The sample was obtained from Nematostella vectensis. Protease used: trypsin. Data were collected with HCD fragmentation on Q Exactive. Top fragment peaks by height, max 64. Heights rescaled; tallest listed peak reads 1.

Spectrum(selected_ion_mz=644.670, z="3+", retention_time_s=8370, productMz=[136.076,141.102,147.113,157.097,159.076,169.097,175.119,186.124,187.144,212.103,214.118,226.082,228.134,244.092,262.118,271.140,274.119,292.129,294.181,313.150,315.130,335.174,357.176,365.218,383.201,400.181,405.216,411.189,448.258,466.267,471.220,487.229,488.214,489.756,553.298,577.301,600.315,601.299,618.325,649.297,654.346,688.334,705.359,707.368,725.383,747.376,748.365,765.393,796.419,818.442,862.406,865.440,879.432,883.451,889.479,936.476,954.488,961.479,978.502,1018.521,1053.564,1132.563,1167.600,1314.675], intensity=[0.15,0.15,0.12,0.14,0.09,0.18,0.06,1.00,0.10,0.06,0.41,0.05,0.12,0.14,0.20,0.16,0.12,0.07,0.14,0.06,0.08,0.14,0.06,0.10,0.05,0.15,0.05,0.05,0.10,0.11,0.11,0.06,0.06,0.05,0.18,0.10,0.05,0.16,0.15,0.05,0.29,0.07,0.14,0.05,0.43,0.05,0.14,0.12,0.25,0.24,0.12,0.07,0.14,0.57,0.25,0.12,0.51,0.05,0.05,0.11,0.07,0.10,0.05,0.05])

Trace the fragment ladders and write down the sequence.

The precursor is at m/z 644.670, its charge is 3+, and its neutral mass is 1930.988 Da.

y ions in order from the C-terminus, measured from water plus a proton (19.018):
y1 147.113: +128.095 = K
y2 294.181: +147.068 = F
y3 365.218: +71.037 = A
y4 466.267: +101.049 = T
y5 553.298: +87.031 = S
y6 654.346: +101.048 = T
y7 725.383: +71.037 = A
y8 796.419: +71.036 = A
y9 883.451: +87.032 = S
y10 954.488: +71.037 = A
y11 1053.564: +99.076 = V
y12 1167.600: +114.036 = N
y13 1314.675: +147.075 = F
Last y ion to whole peptide (MH+): 617.32 = a gap (residues unknown)

b series, N-terminal residue first, counted from a proton (1.007):
b2 214.118: +213.111 = a gap that may be G + R, or N + V (this step gives no order)
b3 271.140: +57.022 = G
b(n) 618.325: +347.185 = a gap (residues unknown)
b(n) 765.393: +147.068 = F
b(n) 879.432: +114.039 = N
b(n) 978.502: +99.070 = V

Reading, N- to C-terminus: <gap 213.111>G<gap 347.185>FNVASAATSTAFK (unresolved stretches are given as masses).

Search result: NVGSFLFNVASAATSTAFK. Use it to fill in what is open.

Gap 213.111 -> NV (213.111)
Gap 347.185 -> SFL (347.185)
Whole peptide: calculated 1930.979 Da, measured 1930.988.

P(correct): 99%
Fragment ions:
a2 186.124
y9 883.451
y10 954.488
y7 725.383
b2 214.118
y6 654.346
y8 796.419
int FN 262.118
y5 553.298
b3 271.140
b6-NH3 601.299
b6 618.325
b7-NH3 748.365
b8 879.432
y2 294.181
int VG 157.097
y1 147.113
b8-NH3 862.406
b7 765.393
y10-H2O 936.476
int GSF-H2O 274.119
y4 466.267
y4-H2O 448.258
y3 365.218
int AS 159.076
y9-H2O 865.440
y11 1053.564
int GSF 292.129
b5-NH3 488.214
b5-H2O 487.229
y12 1167.600
int GSFL 405.216
y13 1314.675
b9 978.502
b6-H2O 600.315
b7-H2O 747.376
b9-NH3 961.479
y7-H2O 707.368